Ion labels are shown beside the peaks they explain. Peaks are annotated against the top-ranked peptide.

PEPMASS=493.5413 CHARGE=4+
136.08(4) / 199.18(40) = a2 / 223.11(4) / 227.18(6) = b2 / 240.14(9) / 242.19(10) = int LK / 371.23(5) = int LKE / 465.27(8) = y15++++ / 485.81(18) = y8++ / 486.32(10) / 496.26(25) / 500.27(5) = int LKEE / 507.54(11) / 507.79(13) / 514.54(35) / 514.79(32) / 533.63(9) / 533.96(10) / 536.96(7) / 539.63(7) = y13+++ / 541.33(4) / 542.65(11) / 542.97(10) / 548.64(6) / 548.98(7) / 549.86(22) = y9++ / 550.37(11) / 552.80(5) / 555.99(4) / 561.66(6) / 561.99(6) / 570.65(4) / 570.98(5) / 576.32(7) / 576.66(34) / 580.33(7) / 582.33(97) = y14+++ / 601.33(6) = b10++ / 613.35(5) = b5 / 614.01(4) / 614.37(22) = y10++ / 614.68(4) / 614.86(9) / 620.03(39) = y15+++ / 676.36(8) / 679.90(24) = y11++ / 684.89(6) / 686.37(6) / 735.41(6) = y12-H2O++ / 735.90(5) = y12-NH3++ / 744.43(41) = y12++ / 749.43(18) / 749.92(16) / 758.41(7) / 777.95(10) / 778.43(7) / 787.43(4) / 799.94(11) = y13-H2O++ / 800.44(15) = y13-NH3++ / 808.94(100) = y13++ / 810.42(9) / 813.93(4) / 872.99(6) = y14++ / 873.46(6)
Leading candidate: ILKEEMEKSLPIRRKT
Posterior probability: 0.99
Molecular formula: C86H155N25O25S
Monoisotopic mass: 1970.1347 Da
Backbone bonds with an ion: 9 of 15
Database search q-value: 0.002
Protein match: Dematin (DMTN, Q08495)
Location: 252-267
Organism: Homo sapiens
Precursor neutral mass: 1970.136 Da

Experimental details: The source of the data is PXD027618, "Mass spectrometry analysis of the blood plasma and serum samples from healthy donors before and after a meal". Organism of origin: Homo sapiens. Recorded for this sample: material: blood serum; clinical group: healthy; extract: endogenous peptides (below 10 kDa ultrafiltrate, C18 desalted). The peptides were not produced by a protease digestion step. The spectra were recorded on Q Exactive HF.